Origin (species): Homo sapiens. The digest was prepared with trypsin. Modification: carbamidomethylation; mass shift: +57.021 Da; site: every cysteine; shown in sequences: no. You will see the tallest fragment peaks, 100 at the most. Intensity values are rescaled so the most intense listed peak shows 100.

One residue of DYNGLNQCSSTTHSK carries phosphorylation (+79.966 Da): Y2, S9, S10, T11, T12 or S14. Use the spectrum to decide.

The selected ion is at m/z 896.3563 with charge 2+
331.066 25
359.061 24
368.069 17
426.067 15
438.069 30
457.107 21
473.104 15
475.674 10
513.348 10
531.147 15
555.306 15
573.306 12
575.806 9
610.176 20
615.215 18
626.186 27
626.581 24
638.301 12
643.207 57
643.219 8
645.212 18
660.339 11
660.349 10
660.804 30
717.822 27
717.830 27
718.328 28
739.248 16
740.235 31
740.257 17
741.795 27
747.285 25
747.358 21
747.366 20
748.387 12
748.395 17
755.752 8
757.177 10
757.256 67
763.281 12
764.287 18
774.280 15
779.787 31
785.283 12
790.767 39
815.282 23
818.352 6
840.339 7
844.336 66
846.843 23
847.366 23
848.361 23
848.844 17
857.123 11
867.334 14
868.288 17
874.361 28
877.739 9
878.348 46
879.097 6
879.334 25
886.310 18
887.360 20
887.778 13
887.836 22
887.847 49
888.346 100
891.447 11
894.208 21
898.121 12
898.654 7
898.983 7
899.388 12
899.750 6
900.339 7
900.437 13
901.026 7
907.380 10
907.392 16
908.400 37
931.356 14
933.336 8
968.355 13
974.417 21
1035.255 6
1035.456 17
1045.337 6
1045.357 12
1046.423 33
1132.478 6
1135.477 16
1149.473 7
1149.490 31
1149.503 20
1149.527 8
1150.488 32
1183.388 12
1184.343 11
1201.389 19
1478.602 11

The modification is located at Y2, i.e. DY[+79.9663]NGLNQCSSTTHSK. Y2 fits b5 at 643.207, b6 at 757.256 and y10 at 1149.490; the alternative, S9, fails to. Modification at Y2 explains b5 at 643.207, b6 at 757.256 and y10 at 1149.490; modification at S10 does not. Ion(s) b5 at 643.207, b6 at 757.256 and y10 at 1149.490: match for Y2, no match for T11.

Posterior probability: 0.99
Peaks accounted for:
331.07: a2
359.06: b2
473.10: b3
573.31: y5
615.22: a5
626.19: b5-17
643.21: b5
660.34: y6
739.25: b6-18
740.24: b6-17
747.37: y7
757.26: b6
779.79: b13^2
847.37: prec-98^2
868.29: b7-17
887.36: prec-18^2
887.84: prec-17^2
907.39: y8
1035.46: y9
1045.34: b8
1132.48: y10-17
1149.49: y10
1150.49: y10 13C
1201.39: b10-18